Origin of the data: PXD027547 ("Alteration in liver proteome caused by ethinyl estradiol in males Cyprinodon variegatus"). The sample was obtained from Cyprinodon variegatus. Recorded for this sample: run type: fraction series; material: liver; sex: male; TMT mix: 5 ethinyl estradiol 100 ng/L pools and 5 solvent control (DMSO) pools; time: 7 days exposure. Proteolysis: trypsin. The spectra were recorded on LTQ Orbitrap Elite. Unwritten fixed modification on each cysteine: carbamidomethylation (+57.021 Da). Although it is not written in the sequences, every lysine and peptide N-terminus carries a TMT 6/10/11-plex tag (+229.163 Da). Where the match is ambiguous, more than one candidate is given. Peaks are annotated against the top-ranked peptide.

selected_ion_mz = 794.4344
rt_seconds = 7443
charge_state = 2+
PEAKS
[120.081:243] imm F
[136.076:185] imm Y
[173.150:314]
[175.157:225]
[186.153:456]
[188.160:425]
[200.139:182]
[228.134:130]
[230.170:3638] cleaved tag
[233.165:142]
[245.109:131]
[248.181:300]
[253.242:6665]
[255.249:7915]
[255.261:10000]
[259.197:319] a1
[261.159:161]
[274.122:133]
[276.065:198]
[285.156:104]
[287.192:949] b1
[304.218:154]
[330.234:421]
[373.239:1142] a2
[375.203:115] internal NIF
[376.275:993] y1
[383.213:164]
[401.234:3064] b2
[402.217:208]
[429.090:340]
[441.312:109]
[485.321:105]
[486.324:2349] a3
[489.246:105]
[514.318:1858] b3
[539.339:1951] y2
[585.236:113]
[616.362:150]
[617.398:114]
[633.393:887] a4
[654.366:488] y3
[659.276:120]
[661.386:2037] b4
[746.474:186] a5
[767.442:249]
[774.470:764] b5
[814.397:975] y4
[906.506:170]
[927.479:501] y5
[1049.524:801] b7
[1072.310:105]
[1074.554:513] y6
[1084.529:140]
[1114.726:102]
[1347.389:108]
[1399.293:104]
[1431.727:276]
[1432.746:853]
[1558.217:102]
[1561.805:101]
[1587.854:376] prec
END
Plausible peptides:
1) GNIFLCDYK (0.99)
Calculated mass: 1586.8532 Da; Precursor error: +0.6 ppm; Residues whose order the peaks leave open: none